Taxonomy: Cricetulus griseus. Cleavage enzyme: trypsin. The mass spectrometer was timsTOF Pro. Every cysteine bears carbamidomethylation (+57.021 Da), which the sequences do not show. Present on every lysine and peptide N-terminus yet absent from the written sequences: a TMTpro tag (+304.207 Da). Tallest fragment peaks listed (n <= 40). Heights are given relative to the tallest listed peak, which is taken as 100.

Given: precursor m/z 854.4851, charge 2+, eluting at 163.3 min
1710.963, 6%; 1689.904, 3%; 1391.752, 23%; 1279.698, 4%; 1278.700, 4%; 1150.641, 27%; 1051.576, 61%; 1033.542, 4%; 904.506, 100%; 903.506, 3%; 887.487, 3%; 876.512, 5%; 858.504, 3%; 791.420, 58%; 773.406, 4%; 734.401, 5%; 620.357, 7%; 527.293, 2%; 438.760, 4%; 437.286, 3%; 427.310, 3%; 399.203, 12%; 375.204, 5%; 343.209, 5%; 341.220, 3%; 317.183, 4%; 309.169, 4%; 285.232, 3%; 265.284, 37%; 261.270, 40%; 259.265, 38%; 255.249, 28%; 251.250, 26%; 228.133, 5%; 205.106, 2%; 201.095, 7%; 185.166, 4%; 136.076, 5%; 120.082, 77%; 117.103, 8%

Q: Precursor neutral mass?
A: The m/z less the proton mass (1.00728), all multiplied by 2, is 1706.956 Da.

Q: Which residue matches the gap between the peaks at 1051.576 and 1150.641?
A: Taking the difference yields 99.065, in agreement with valine (V), residue mass 99.068.

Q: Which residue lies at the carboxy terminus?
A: Alanine (A).

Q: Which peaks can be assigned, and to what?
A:
mz,ion
317.18,y3
620.36,b3
734.40,b4
791.42,b5
904.51,b6
1051.58,b7
1150.64,b8
1278.70,b9
773.41,b5-H2O
887.49,b6-NH3
876.51,a6
228.13,internal-VQ
341.22,internal-VQL
375.20,internal-FVQ
120.08,immonium F
1279.70,b9 iso1

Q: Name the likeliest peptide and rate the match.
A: SIDNGIFVQLVQA, 0.99

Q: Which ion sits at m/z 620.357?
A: m/z 620.357: b3, the first 3 residues (SID), charge 1+.